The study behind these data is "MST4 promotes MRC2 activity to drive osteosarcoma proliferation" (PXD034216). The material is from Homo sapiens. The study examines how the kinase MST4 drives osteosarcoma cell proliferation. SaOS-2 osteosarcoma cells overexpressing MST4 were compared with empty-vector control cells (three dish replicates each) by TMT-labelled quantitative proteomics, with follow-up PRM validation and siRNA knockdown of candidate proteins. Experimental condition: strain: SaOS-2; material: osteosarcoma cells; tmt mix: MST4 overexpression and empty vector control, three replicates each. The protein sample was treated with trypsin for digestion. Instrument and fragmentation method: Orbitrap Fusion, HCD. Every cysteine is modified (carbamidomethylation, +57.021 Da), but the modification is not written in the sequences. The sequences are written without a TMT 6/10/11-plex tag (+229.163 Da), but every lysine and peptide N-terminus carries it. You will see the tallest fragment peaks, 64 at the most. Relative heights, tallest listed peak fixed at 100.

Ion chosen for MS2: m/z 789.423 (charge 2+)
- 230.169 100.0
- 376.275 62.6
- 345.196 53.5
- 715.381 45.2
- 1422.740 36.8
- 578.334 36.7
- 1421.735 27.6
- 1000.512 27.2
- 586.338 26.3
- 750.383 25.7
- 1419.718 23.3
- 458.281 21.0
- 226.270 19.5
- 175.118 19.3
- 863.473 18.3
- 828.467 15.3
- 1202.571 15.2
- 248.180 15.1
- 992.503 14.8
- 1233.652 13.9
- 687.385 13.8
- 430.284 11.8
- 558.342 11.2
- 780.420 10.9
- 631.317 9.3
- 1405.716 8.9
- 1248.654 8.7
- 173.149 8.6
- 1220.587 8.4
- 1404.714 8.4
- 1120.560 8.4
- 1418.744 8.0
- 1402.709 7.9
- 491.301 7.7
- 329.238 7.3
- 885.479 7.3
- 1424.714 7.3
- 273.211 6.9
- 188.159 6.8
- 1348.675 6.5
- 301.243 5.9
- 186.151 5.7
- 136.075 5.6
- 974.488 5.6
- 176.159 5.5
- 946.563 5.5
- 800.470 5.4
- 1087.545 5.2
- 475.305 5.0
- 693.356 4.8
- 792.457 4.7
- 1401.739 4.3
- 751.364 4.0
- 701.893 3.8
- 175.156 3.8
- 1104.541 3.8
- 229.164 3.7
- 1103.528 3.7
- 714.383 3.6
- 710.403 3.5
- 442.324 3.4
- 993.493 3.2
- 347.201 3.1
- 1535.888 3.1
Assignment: DLQELGDSDK
Estimated confidence: 0.99
Next best: none in contention
Share of listed intensity explained: 64% | Bond coverage: 9 of 9 | Taxon: Homo sapiens | Measured neutral mass: 1576.831 Da | Stretches of unproven order: none
Assigned peaks: cleaved tag at 230.169 | y1 at 376.275 | b1 at 345.196 | b4 at 715.381 | y3 at 578.334 | b7 at 1000.512 | b3 at 586.338 | y5 at 750.383 | b2 at 458.281 | y6 at 863.473 | b5 at 828.467 | b9 at 1202.571 | y7 at 992.503 | y9 at 1233.652 | a4 at 687.385 | a2 at 430.284 | a3 at 558.342 | prec-H2O++ at 780.420 | y8 at 1120.560 | y2 at 491.301 | b6 at 885.479 | y7-H2O at 974.488 | a5 at 800.470 | b8 at 1087.545 | y4 at 693.356 | y8-NH3 isotope at 1104.541 | y8-NH3 at 1103.528